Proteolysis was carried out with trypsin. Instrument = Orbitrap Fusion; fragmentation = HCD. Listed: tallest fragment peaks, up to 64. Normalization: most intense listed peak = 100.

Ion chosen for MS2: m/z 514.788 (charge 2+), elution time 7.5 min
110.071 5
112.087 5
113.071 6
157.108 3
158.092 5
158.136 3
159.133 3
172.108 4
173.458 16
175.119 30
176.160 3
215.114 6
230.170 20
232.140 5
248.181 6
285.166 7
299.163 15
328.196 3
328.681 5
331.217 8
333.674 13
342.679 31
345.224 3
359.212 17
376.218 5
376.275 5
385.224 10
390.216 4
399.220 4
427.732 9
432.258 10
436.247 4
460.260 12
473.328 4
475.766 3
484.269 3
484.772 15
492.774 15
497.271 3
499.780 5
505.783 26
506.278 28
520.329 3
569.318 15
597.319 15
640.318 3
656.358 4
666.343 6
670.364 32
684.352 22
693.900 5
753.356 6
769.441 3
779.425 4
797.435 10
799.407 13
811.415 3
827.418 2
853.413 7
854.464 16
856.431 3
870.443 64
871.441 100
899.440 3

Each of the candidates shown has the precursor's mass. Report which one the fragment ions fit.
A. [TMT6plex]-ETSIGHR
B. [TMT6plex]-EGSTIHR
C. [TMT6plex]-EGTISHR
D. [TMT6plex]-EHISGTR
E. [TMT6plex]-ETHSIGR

E fits best. The matched b and y ions number 8 for A, 5 for B, 5 for C, 5 for D and 15 for E.

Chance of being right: 99%
Assigned peaks: y1 at 175.119; y2 at 232.140; y3 at 345.224; y4 at 432.258; y5 at 569.318; y6 at 670.364; b1 at 359.212; b2 at 460.260; b3 at 597.319; b4 at 684.352; b4²⁺ at 342.679; b5 at 797.435; b5²⁺ at 399.220; b6 at 854.464; b6²⁺ at 427.732; y1-H2O at 157.108; y1-NH3 at 158.092; y2-NH3 at 215.114; y3-NH3 at 328.196; b4-H2O at 666.343; b4-H2O²⁺ at 333.674; b5-H2O at 779.425; b5-H2O²⁺ at 390.216; a1 at 331.217; a4 at 656.358; a5 at 769.441; p-H2O²⁺ at 505.783; p-NH3²⁺ at 506.278; immonium H at 110.071; immonium R-NH3 at 112.087; intact tag at 230.170